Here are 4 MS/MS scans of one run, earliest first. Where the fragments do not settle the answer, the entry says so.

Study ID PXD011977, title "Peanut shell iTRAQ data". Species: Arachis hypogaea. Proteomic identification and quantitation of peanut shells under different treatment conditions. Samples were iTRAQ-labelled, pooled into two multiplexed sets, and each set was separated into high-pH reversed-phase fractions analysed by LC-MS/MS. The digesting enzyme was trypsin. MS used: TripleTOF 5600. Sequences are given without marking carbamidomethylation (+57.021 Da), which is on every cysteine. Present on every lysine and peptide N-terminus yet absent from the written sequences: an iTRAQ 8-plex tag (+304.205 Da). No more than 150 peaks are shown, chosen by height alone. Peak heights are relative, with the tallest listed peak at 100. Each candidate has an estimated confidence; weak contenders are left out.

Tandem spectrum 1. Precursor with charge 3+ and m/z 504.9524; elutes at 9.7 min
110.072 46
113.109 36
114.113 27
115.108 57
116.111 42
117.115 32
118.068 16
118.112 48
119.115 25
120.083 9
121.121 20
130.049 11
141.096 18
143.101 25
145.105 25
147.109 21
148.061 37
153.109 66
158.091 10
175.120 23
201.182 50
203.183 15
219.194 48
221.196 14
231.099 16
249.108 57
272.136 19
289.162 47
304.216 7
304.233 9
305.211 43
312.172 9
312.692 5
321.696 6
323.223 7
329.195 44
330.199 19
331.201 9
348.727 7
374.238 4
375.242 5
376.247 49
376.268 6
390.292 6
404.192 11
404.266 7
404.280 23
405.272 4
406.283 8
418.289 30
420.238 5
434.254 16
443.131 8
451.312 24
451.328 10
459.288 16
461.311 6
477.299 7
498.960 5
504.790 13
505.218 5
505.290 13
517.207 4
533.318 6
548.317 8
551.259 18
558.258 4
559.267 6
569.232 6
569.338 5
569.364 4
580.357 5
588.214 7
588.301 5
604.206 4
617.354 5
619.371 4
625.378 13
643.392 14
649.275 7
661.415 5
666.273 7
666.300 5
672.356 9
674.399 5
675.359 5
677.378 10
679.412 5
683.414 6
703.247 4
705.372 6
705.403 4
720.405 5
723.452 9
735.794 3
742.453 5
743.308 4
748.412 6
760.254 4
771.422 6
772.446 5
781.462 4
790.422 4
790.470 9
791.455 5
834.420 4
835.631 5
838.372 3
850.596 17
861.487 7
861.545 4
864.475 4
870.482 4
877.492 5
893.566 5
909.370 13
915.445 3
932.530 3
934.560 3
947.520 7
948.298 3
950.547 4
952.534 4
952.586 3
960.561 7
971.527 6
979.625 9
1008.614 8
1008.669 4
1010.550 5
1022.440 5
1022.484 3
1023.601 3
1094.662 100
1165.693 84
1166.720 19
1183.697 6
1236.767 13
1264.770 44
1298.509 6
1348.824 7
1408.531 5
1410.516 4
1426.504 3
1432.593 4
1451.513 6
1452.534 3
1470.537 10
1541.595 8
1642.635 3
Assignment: IKEDAVTE
Match probability: 90%
Chemical formula: C52[13C]14H113N15[15N]2O22
Calculated monoisotopic mass: 1511.8656 Da
Bonds covered: 7 of 7
Identified fragments:
148.061,y1
249.108,y2
418.289,b1
850.596,b2
979.625,b3
1094.662,b4
1165.693,b5
1264.770,b6
683.414,b7(2+)
130.049,y1-H2O
231.099,y2-H2O
674.399,b7-H2O(2+)
1236.767,a6
498.960,precursor-H2O(3+)
677.378,internal-KED
748.412,internal-KEDA
305.211,cleaved tag
113.109,reporter ion
114.113,reporter ion
115.108,reporter ion
116.111,reporter ion
117.115,reporter ion
118.112,reporter ion
119.115,reporter ion
121.121,reporter ion

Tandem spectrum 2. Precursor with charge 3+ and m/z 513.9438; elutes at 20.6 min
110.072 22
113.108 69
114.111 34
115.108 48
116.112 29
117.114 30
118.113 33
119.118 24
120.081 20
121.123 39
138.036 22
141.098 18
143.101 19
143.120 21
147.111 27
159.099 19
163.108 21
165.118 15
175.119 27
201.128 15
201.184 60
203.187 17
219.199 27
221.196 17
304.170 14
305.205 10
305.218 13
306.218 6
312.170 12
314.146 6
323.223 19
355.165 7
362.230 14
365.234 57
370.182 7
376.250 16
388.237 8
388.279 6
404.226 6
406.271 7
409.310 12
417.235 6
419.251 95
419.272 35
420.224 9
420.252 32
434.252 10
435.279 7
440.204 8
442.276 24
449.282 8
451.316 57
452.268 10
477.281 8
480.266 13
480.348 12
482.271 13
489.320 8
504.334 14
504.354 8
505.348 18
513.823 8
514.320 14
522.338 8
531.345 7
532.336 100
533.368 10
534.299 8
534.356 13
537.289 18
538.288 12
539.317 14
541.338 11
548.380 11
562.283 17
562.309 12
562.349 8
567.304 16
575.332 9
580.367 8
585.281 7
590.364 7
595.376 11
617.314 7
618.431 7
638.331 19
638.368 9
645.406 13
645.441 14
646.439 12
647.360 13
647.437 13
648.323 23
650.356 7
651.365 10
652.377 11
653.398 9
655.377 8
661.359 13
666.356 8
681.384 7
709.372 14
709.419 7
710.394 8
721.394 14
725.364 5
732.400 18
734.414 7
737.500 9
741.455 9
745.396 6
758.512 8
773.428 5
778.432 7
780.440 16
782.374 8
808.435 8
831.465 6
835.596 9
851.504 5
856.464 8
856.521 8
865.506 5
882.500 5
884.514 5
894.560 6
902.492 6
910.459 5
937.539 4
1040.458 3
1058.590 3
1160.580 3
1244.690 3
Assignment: DFAAVAVGTTQR
Match probability: 60%
Close rivals: none of these, 40%
Identified fragments:
175.119,y1
404.226,y3
562.283,y5
661.359,y6
732.400,y7
831.465,y8
902.492,y9
567.304,b2
638.331,b3
709.372,b4
808.435,b5
539.317,a2
681.384,a4
113.108,reporter ion
114.111,reporter ion
115.108,reporter ion
116.112,reporter ion
117.114,reporter ion
118.113,reporter ion
119.118,reporter ion
121.123,reporter ion

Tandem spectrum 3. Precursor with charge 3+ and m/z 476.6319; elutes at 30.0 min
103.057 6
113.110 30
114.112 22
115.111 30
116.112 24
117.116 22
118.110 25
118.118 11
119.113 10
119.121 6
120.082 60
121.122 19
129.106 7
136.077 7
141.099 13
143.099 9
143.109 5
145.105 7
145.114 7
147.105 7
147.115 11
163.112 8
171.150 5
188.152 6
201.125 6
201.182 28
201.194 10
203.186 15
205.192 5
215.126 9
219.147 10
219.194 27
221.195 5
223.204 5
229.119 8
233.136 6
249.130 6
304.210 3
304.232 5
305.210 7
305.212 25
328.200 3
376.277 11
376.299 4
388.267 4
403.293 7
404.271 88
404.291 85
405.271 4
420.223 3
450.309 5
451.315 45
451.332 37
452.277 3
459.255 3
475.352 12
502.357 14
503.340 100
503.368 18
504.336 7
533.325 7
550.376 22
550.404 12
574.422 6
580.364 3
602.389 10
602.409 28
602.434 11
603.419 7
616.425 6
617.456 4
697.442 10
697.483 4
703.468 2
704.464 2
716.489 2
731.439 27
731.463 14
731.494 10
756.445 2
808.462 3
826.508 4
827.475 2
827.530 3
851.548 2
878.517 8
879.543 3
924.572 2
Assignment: VVVEFVK
Match probability: 80%
Close rivals: none of these, 20%
Identified fragments:
451.315,y1
550.376,y2
697.442,y3
826.508,y4
404.271,b1
503.340,b2
602.409,b3
731.463,b4
878.517,b5
808.462,y4-H2O
376.277,a1
574.422,a3
305.210,cleaved tag
113.110,reporter ion
114.112,reporter ion
115.111,reporter ion
116.112,reporter ion
117.116,reporter ion
118.110,reporter ion
118.118,reporter ion
119.113,reporter ion
119.121,reporter ion
121.122,reporter ion
405.271,b1 iso1

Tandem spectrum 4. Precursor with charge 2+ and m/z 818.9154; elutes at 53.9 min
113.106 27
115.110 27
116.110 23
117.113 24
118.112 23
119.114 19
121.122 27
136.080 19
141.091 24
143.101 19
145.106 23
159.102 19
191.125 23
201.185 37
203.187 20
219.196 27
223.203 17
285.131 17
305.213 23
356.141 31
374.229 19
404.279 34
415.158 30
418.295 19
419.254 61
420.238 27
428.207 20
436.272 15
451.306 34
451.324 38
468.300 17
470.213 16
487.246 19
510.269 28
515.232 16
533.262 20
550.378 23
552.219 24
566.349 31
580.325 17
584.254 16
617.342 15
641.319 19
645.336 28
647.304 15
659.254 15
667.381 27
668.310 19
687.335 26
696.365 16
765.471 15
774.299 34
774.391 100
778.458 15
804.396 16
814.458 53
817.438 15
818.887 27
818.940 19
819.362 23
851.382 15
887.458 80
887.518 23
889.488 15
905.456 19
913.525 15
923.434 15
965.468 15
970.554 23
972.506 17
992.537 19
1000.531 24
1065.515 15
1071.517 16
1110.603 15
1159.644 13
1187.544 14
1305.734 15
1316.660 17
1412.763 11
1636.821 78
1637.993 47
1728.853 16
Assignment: unassigned